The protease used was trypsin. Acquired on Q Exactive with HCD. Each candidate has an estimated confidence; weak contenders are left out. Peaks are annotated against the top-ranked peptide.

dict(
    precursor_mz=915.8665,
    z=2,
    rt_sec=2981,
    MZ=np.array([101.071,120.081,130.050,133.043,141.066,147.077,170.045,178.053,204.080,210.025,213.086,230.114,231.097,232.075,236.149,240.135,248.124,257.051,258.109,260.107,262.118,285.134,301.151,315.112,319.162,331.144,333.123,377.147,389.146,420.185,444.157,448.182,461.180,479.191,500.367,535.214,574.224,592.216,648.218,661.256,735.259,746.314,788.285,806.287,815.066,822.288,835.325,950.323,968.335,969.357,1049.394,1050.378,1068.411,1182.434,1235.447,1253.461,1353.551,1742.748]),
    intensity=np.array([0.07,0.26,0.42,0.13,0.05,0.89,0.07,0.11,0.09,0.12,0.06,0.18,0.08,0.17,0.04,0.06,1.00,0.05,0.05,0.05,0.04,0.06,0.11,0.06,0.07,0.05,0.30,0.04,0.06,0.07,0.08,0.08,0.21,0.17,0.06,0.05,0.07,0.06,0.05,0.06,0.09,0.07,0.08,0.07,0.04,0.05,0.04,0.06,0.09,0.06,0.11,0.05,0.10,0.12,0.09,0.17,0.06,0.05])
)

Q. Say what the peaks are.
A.
  147.077 y1+ +Q
  248.124 y2+ +T
  319.162 y3+ +A
  479.191 y4+ +C(cam)
  377.147 b4+
  448.182 b5+ +A
  535.214 b6+ +S
  968.335 b10+
  1182.434 b12+ +VD
  1253.461 b13+ +A
  130.050 y1-NH3+
  230.114 y2-H2O+
  231.097 y2-NH3+
  301.151 y3-H2O+
  461.180 y4-H2O+
  746.314 y7-H2O+
  574.224 b7-H2O+
  661.256 b8-H2O+
  950.323 b10-H2O+
  1049.394 b11-H2O+
  420.185 a5+
  204.080 C(cam)A-CO internal
  232.075 C(cam)A internal
  260.107 VC(cam) internal
  262.118 GFG internal
  315.112 C(cam)AT-H2O internal
  331.144 AVC(cam) internal
  333.123 C(cam)AT internal
  389.146 C(cam)EV internal
  101.071 immonium Q
  120.081 immonium F
  133.043 immonium C(cam)

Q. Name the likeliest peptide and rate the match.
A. DGFGASGSC(cam)EVDAVC(cam)ATQ
How sure: 99%
Close rivals: -

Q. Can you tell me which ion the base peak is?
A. m/z 248.124 corresponds to y2+, i.e. the last 2 residues (TQ), charge 1+.

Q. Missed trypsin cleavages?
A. None.

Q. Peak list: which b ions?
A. b4, b5, b6, b10, b12 and b13.